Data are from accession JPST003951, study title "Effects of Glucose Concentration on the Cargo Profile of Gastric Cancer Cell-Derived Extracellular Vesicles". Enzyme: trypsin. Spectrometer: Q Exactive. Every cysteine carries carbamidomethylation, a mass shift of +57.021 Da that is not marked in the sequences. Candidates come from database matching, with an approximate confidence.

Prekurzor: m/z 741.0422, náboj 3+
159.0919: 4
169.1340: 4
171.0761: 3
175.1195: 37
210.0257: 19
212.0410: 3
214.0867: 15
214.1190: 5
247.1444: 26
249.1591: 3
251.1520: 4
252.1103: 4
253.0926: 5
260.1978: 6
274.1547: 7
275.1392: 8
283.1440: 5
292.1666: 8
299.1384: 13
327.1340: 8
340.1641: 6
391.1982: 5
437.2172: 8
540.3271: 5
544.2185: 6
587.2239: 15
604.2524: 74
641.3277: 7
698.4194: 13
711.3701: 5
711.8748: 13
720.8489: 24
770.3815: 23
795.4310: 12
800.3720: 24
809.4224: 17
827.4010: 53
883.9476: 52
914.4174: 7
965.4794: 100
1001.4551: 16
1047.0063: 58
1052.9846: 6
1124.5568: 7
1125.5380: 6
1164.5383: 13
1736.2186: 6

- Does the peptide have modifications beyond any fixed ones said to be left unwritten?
  Nope.

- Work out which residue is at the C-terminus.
  Arginine [R].

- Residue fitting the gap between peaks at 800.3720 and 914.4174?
  The peaks are 114.0454 apart, matching asparagine (N) with residue mass 114.0429.

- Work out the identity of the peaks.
  - 175.1195: y1 +R
- 604.2524: y5
- 800.3720: y7 +PV
- 914.4174: y8 +N
- 1124.5568: y10 +PL
- 720.8489: y12^2 +CR
- 770.3815: y13^2 +V
- 827.4010: y14^2 +N
- 883.9476: y15^2 +L
- 965.4794: y16^2 +Y
- 1047.0063: y17^2 +Y
- 292.1666: b2 +KY
- 711.3701: b11^2
- 809.4224: b13^2 +PV
- 587.2239: y5-NH3
- 274.1547: b2-H2O
- 275.1392: b2-NH3
- 437.2172: b3-H2O
- 214.1190: internal NV
- 299.1384: internal YY-CO
- 327.1340: internal YY
- 391.1982: internal YLN

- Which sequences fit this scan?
  1) KYYLNVCRPLNPVPGCDR	0.99

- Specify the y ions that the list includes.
  y1, y5, y7, y8, y10, y12, y13, y14, y15, y16 and y17.

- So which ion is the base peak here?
  Ion y16^2 is the peak at m/z 965.4794: the last 16 residues (YLNVCRPLNPVPGCDR), charge 2+.

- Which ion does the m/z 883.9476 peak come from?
  m/z 883.9476: y15^2, the last 15 residues (LNVCRPLNPVPGCDR), charge 2+.